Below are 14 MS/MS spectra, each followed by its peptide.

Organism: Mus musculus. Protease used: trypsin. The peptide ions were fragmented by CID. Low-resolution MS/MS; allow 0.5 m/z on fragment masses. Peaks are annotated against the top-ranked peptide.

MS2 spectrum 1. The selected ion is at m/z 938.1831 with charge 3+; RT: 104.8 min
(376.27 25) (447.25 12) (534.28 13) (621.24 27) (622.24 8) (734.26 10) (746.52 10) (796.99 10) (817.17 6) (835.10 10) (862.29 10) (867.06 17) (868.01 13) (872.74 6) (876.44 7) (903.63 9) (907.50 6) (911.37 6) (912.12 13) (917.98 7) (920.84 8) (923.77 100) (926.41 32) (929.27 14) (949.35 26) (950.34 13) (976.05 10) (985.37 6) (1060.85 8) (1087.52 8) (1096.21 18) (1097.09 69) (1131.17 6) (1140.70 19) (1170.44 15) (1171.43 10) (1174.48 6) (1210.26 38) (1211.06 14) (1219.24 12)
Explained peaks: {"923.77": "b15-H2O^2+", "1097.09": "b18^2+", "1210.26": "b21-H2O^2+", "621.24": "y4", "949.35": "y7", "376.27": "y1", "867.06": "b14-H2O^2+", "950.34": "y7 13C", "534.28": "y3", "447.25": "y2", "1219.24": "b21^2+", "746.52": "b11^2+", "734.26": "y5", "796.99": "b12^2+", "862.29": "y6", "976.05": "b16^2+", "622.24": "y4 13C", "1087.52": "b18-H2O^2+", "876.44": "b14^2+", "1174.48": "b20-H2O^2+", "1131.17": "b19-H2O^2+"}
Best match: [TMT6plex]-LNTSEALQELYTGTISQISSAK[TMT6plex]
ID confidence: 90%
Alternative assignments: none in contention
Error: +0.1 ppm
Intensity explained: 66%
Protein: Microtubule-actin cross-linking factor 1, isoforms 1/2/3/4 (Macf1, Q9QXZ0)
Residues the ladder does not order: L1-Y11, G13-T14

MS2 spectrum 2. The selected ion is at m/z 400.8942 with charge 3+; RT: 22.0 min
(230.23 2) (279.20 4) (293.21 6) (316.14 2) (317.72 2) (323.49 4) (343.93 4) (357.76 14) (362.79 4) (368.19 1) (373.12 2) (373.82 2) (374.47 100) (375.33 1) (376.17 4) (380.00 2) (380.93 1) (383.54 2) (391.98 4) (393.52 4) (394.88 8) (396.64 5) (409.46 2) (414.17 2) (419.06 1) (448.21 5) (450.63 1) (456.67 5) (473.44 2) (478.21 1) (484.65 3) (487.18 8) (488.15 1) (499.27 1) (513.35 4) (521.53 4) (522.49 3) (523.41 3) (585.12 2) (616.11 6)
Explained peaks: {"374.47": "y3", "357.76": "b4^2+", "487.18": "y4", "616.11": "y5", "448.21": "b2", "585.12": "b3", "375.33": "y3 13C", "488.15": "y4 13C"}
Best match: [TMT6plex]-AFHEIQAR
ID confidence: 99%
Alternative assignments: none in contention
Error: -0.5 ppm
Intensity explained: 60%
Protein: Ribosome assembly protein METTL17, mitochondrial (Mettl17, Q3U2U7)
Residues the ladder does not order: A1-F2, Q6-R8

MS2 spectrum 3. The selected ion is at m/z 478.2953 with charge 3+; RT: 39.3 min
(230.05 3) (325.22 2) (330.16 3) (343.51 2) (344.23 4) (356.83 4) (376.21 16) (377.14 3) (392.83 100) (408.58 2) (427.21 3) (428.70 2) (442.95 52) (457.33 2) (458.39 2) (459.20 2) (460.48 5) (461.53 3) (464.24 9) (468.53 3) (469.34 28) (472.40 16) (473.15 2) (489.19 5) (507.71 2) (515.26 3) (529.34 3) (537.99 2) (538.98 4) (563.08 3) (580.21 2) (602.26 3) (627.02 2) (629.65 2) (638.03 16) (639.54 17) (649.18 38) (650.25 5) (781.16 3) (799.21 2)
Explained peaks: {"392.83": "b5^2+", "649.18": "y3", "376.21": "y1", "464.24": "b6-NH3^2+ or b6-H2O^2+", "650.25": "y3 13C", "489.19": "y2", "529.34": "b7^2+", "377.14": "y1 13C", "457.33": "a2"}
Best match: [TMT6plex]-RVALDC[Carbamidomethyl]IK[TMT6plex]
ID confidence: 90%
Alternative assignments: none in contention
Error: +0.2 ppm
Intensity explained: 48%
Protein: Golgi-specific brefeldin A-resistance guanine nucleotide exchange factor 1 (Gbf1, Q6DFZ1)
Residues the ladder does not order: R1-D5

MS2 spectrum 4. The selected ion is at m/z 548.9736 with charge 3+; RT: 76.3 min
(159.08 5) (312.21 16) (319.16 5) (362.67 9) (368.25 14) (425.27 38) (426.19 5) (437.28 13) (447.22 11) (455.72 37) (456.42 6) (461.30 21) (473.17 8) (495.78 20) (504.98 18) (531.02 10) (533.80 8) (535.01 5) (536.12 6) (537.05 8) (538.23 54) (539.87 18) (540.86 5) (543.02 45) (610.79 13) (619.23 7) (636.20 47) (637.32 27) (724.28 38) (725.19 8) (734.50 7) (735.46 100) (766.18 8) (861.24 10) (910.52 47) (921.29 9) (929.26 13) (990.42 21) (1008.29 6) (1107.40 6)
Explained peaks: {"735.46": "b4", "538.23": "y4", "636.20": "b3", "910.52": "y7", "543.02": "precursor-H2O^3+", "425.27": "y3", "724.28": "y6", "455.72": "y7^2+", "990.42": "b6-H2O", "461.30": "b5^2+", "495.78": "b6-H2O^2+", "504.98": "b6^2+ or y8^2+", "312.21": "y2", "368.25": "b4^2+", "610.79": "b8^2+", "447.22": "y7-NH3^2+ or y7-H2O^2+", "921.29": "b5", "362.67": "y6^2+", "473.17": "b2", "725.19": "y6 13C", "619.23": "b3-NH3", "1008.29": "b6", "1107.40": "b7", "159.08": "immonium W", "426.19": "y3 13C", "319.16": "y5^2+"}
Best match: [TMT6plex]-ENYVWSVLLHR
ID confidence: 99%
Alternative assignments: none in contention
Error: +0.2 ppm
Intensity explained: 81%
Protein: Golgi-specific brefeldin A-resistance guanine nucleotide exchange factor 1 (Gbf1, Q6DFZ1)
Residues the ladder does not order: E1-N2, H10-R11

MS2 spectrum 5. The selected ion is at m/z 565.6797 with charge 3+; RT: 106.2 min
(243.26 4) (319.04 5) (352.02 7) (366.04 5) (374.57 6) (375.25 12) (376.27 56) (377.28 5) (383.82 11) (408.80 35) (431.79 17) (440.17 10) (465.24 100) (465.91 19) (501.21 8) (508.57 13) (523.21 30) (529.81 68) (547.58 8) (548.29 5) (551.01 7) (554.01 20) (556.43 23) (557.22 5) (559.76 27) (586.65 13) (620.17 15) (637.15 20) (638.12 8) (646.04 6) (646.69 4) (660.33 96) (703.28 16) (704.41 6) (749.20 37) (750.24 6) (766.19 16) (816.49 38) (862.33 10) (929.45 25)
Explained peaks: {"465.24": "b6^2+", "660.33": "b9^2+", "529.81": "b7^2+", "376.27": "y1", "816.49": "b5", "408.80": "b5^2+", "523.21": "y2", "559.76": "precursor-H2O^3+", "929.45": "b6", "556.43": "b3", "637.15": "y3", "703.28": "b4", "766.19": "y4", "620.17": "y3-NH3", "586.65": "b8^2+", "383.82": "y4^2+", "862.33": "y5-NH3", "440.17": "y5^2+", "638.12": "y3 13C", "704.41": "b4 13C", "319.04": "y3^2+", "377.28": "y1 13C"}
Best match: [TMT6plex]-VLNFLIENFK[TMT6plex]
ID confidence: 99%
Alternative assignments: none in contention
Error: -0.0 ppm
Intensity explained: 77%
Residues the ladder does not order: V1-N3

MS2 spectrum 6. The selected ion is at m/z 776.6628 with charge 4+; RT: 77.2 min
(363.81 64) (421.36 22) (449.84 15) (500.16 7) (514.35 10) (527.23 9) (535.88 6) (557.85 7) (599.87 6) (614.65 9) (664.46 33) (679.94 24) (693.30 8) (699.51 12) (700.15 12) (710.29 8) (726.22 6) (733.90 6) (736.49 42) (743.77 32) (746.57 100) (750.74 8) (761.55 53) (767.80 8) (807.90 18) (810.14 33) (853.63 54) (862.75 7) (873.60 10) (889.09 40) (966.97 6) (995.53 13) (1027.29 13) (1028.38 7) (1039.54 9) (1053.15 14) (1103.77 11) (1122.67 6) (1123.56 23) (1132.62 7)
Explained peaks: {"363.81": "y4^2+", "853.63": "y13^2+", "736.49": "y11^2+", "889.09": "y14^2+", "664.46": "y17^3+ or b12^2+", "810.14": "y12^2+", "743.77": "b14^2+", "679.94": "y10^2+", "421.36": "y5^2+", "807.90": "b15-H2O^2+", "449.84": "y6^2+", "1053.15": "b19^2+", "995.53": "y17^2+", "700.15": "b13^2+", "1103.77": "b20^2+", "514.35": "b8^2+", "873.60": "b16^2+", "527.23": "b3", "693.30": "y18^3+", "557.85": "b9^2+", "500.16": "y7^2+", "599.87": "y9^2+", "966.97": "y16^2+", "535.88": "y8^2+"}
Best match: [TMT6plex]-TPVDQTGVSGGVASFIC[Carbamidomethyl]QATGDPRPK[TMT6plex]
ID confidence: 99%
Alternative assignments: none in contention
Error: +1.5 ppm
Intensity explained: 64%
Protein: Receptor-type tyrosine-protein phosphatase delta (Ptprd, Q64487)
Residues the ladder does not order: T1-V3, D4-V8, G11-V12, P23-K26

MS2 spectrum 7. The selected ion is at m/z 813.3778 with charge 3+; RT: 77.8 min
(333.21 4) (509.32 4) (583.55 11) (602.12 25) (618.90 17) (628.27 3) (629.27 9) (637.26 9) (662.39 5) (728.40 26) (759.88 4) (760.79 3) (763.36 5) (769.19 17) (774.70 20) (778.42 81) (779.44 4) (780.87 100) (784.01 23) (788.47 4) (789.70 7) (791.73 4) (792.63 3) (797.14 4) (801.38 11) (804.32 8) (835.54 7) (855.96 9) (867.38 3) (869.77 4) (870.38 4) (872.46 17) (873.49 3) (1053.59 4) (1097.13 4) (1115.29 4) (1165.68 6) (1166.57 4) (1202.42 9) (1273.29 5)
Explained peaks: {"780.87": "precursor-H3PO4^3+", "728.40": "b6", "602.12": "y6 or y11^2+", "784.01": "y15^2+", "774.70": "y15-H2O^2+", "769.19": "y7", "618.90": "b12^2+", "872.46": "b8", "583.55": "b11^2+", "1202.42": "y11", "629.27": "b5", "637.26": "y12^2+", "855.96": "y17^2+", "835.54": "b16^2+", "1165.68": "b11", "662.39": "b13^2+", "1273.29": "y12", "763.36": "y16-H3PO4^2+", "333.21": "y3", "869.77": "b17-H3PO4^2+", "1115.29": "y10", "1166.57": "b11 13C", "509.32": "y10-H3PO4^2+", "1053.59": "b20^2+", "628.27": "y12-H2O^2+", "873.49": "b8 13C"}
Best match: [TMT6plex]-AAASVVSGPPVASDC[Carbamidomethyl]AS[Phospho]PGDSAR
ID confidence: 90%
Alternative assignments: none in contention
Error: -1.3 ppm
Intensity explained: 71%
Protein: Caskin-1 (Caskin1, Q6P9K8)
Residues the ladder does not order: A1-V5, S7-G8, P9-V11, D14-A16, S17-D20, S21-R23

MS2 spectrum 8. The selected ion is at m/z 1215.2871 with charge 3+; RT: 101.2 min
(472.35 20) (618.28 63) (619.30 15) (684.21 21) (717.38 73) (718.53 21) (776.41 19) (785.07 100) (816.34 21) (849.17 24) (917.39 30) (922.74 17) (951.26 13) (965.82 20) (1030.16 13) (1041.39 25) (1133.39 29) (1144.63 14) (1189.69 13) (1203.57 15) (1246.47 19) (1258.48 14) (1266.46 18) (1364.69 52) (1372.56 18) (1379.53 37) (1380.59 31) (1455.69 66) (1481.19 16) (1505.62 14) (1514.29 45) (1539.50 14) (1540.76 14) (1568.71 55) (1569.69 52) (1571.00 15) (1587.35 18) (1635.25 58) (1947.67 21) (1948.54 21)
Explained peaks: {"785.07": "y13^2+", "717.38": "y5", "618.28": "y4", "1635.25": "b28^2+", "1568.71": "y13", "1569.69": "y13 13C", "1379.53": "b11", "1380.59": "b11 13C", "917.39": "y7", "1133.39": "y18^2+", "849.17": "y14^2+", "1947.67": "b15", "1948.54": "b15 13C", "816.34": "y6", "684.21": "b4", "718.53": "y5 13C", "965.82": "b15-H2O^2+ or b15-NH3^2+", "1246.47": "y20^2+", "1372.56": "y11", "1266.46": "b10", "922.74": "y15^2+", "1481.19": "y25^2+", "619.30": "y4 13C", "1144.63": "y9", "1258.48": "y10", "1539.50": "b12", "1189.69": "y19^2+"}
Best match: [TMT6plex]-EIPDPDGAELLC[Carbamidomethyl]C[Carbamidomethyl]TFQPVNNNLTVVGNAK[TMT6plex]
ID confidence: 99%
Alternative assignments: none in contention
Error: -0.9 ppm
Intensity explained: 72%
Protein: WD repeat-containing protein 13 (Wdr13, Q91V09)
Residues the ladder does not order: E1-D4, P5-E9, C13-T14, P17-V18, N21-L22, G26-A28

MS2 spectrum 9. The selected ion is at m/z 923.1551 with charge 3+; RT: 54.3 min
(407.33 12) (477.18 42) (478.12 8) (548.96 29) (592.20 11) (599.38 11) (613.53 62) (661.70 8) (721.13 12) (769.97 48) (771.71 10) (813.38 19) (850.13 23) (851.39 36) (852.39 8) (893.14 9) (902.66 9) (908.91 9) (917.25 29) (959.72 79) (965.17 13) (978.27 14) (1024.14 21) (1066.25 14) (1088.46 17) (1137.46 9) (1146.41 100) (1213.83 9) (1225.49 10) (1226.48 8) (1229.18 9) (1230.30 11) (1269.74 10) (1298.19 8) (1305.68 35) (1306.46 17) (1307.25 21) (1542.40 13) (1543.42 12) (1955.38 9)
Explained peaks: {"1146.41": "b16^2+", "959.72": "b13^2+", "613.53": "b7^2+", "769.97": "b10^2+", "477.18": "y2", "851.39": "b11^2+", "1305.68": "b8-NH3", "917.25": "precursor-H2O^3+", "548.96": "b6^2+", "850.13": "y5", "1024.14": "b14^2+", "813.38": "b3", "1088.46": "b15^2+", "1066.25": "y7", "978.27": "y15^2+", "965.17": "y6", "1542.40": "y11", "407.33": "b3^2+", "1543.42": "y11 13C", "721.13": "y4", "592.20": "y3", "1225.49": "b7", "771.71": "y11^2+", "1229.18": "y8", "1137.46": "b16-NH3^2+ or b16-H2O^2+", "1226.48": "b7 13C", "661.70": "b8^2+", "478.12": "y2 13C"}
Best match: [TMT6plex]-LLK[TMT6plex]PGEEPSEYTDEEDTK[TMT6plex]
ID confidence: 99%
Alternative assignments: none in contention
Error: +0.5 ppm
Intensity explained: 84%
Protein: Membrane-associated progesterone receptor component 2 (Pgrmc2, Q80UU9)
Residues the ladder does not order: L1-K3, P4-E6, S9-E10, T17-K18

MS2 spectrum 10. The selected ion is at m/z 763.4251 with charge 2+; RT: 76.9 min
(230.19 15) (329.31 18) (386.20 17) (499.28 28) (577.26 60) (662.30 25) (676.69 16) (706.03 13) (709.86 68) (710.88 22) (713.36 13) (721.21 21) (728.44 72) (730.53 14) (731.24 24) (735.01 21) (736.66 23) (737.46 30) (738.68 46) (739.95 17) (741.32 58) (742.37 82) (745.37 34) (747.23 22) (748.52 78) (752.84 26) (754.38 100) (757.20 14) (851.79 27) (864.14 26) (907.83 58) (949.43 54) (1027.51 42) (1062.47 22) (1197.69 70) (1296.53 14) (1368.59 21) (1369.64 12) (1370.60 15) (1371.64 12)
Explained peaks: {"754.38": "precursor-H2O^2+", "1197.69": "y11", "577.26": "y5", "949.43": "b7", "1027.51": "y9", "745.37": "b5-H2O", "499.28": "b3", "864.14": "y8", "662.30": "b4", "1062.47": "b8", "329.31": "b1", "386.20": "b2"}
Best match: [TMT6plex]-VGLYTGEISTTR
ID confidence: 99%
Alternative assignments: none in contention
Error: +0.4 ppm
Intensity explained: 37%
Residues the ladder does not order: T5-E7, S9-R12

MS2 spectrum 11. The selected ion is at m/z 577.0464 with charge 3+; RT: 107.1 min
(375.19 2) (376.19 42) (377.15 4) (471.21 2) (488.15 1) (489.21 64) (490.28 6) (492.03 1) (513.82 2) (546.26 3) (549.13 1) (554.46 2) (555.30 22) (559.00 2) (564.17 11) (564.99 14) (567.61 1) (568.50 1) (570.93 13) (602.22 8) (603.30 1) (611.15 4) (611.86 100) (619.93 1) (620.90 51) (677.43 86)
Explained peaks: {"611.86": "b9-H2O^2+", "677.43": "b10^2+", "489.21": "y2", "620.90": "b9^2+", "376.19": "y1", "555.30": "b8-H2O^2+", "570.93": "precursor-H2O^3+", "564.17": "b8^2+ or y8-H2O^2+", "602.22": "y3", "490.28": "y2 13C", "377.15": "y1 13C", "513.82": "b7^2+", "603.30": "y3 13C"}
Best match: [TMT6plex]-LLQIIDTTLLK[TMT6plex]
ID confidence: 90%
Alternative assignments: none in contention
Error: +0.4 ppm
Intensity explained: 92%
Residues the ladder does not order: L1-T7

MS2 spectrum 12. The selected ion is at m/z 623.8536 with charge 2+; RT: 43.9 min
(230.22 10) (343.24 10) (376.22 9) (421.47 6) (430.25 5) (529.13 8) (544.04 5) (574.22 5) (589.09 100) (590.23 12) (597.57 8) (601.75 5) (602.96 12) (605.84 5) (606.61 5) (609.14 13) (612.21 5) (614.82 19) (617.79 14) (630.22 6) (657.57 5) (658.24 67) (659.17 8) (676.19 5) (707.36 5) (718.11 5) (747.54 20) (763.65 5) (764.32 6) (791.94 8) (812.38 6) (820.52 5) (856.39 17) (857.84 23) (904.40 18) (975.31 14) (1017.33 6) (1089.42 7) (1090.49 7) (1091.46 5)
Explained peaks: {"589.09": "y5", "658.24": "b4", "614.82": "precursor-H2O^2+", "904.40": "y8", "975.31": "b7", "590.23": "y5 13C", "343.24": "b1", "659.17": "b4 13C", "529.13": "b3", "812.38": "b6", "630.22": "a4", "718.11": "y6", "430.25": "b2"}
Best match: [TMT6plex]-LSVEPGYPR
ID confidence: 99%
Alternative assignments: none in contention
Error: +0.5 ppm
Intensity explained: 55%
Protein: Matrix metalloproteinase-24 (Mmp24, Q9R0S2)
Residues the ladder does not order: P5-G6, P8-R9

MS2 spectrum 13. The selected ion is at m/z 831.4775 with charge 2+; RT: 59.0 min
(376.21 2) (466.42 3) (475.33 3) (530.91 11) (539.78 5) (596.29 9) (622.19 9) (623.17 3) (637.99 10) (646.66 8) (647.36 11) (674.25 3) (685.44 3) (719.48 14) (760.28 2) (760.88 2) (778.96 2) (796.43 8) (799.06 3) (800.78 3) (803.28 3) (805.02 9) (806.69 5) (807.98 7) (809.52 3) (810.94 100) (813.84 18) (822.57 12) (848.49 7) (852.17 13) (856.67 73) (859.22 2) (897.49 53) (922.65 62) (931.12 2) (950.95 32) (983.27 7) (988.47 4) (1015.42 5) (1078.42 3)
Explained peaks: {"822.57": "precursor-H2O^2+", "647.36": "b4", "1015.42": "y7", "988.47": "b7", "674.25": "y4", "803.28": "y5", "376.21": "y1", "859.22": "b6", "760.28": "b5"}
Best match: [TMT6plex]-TNSDIVEALNK[TMT6plex]
ID confidence: 90%
Alternative assignments: none in contention
Error: +0.2 ppm
Intensity explained: 8%
Residues the ladder does not order: T1-D4, A8-N10

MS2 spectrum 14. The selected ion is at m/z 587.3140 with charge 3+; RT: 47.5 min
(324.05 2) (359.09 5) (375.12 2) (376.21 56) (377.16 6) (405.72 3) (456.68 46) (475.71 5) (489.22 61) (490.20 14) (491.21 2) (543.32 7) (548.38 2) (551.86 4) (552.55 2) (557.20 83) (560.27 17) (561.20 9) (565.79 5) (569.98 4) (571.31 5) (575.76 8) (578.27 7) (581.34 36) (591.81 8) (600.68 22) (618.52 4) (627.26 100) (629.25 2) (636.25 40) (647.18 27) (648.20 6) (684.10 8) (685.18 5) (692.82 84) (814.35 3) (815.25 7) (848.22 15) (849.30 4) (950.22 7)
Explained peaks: {"627.26": "b9-H2O^2+", "692.82": "b10^2+", "557.20": "b7^2+", "489.22": "y2", "376.21": "y1", "636.25": "b9^2+", "581.34": "precursor-H2O^3+", "647.18": "y4", "600.68": "b8^2+", "560.27": "y3", "490.20": "y2 13C", "561.20": "y3 13C", "543.32": "y3-NH3", "950.22": "b6", "648.20": "y4 13C", "377.16": "y1 13C", "475.71": "b6^2+", "359.09": "y1-NH3", "405.72": "y5^2+", "629.25": "y4-H2O"}
Best match: [TMT6plex]-AYEDQNYSALK[TMT6plex]
ID confidence: 99%
Alternative assignments: none in contention
Error: +0.4 ppm
Intensity explained: 80%
Protein: Calpain-5 (Capn5, O08688)
Residues the ladder does not order: A1-N6